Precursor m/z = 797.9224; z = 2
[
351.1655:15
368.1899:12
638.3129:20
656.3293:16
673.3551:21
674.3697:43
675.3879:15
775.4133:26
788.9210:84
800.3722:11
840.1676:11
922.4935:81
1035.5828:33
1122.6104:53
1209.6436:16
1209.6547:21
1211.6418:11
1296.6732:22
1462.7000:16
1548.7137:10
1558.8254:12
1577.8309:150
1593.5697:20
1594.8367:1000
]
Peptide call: QGLSSSIFTK[hydroxyisobutyryl]DLGR
Probability: 40%
Alternative assignments: something else (confidence 60%)
Precursor neutral mass: 1593.830 Da
Ions assigned: 922.4935 -> y7; 1035.5828 -> y8; 1122.6104 -> y9; 1209.6436 -> y10; 1296.6732 -> y11; 673.3551 -> b7; 368.1899 -> b4-H2O; 656.3293 -> b7-NH3; 788.9210 -> parent-H2O 2+; 1594.8367 -> parent

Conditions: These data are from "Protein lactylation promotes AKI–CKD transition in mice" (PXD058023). Sample species: Mus musculus. Sample details: material: kidney. Cleaved with trypsin. MS/MS acquired on timsTOF Pro. Note that fragments of known charge are reported as if singly charged.